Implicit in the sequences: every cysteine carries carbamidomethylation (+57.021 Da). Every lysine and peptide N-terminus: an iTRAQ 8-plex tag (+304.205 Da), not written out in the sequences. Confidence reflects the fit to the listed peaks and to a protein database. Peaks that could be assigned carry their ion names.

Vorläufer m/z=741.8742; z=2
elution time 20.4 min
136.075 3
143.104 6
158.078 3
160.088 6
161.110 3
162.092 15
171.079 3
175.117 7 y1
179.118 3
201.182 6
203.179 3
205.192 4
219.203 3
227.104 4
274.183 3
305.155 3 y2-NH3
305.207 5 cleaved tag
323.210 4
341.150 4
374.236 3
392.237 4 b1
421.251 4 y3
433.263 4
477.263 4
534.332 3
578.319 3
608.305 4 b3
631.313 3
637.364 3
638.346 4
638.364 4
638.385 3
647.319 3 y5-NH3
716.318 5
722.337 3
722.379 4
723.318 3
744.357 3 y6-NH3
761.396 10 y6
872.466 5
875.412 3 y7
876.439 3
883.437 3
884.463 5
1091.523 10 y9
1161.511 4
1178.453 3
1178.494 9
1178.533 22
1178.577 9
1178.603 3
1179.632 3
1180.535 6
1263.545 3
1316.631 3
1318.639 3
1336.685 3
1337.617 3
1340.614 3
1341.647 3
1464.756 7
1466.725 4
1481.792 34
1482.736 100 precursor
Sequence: SSENPNEVFR
Est. probability: 0.90
PTMs: only the fixed ones
Theoretical neutral mass: 1481.7417 Da
Error: -5.3 ppm
Matched intensity: 37%
Protein: Triosephosphate isomerase (USP5, A0ABI7XRR2)
Protein positions: 486-495
Protein's organism: Felis catus

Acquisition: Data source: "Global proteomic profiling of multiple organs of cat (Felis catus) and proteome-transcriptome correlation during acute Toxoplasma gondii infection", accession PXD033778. Sample origin: Felis catus. Conditions of this sample: time: 7 days post-infection. Cleaved with trypsin. For these measurements the instrument was TripleTOF 5600.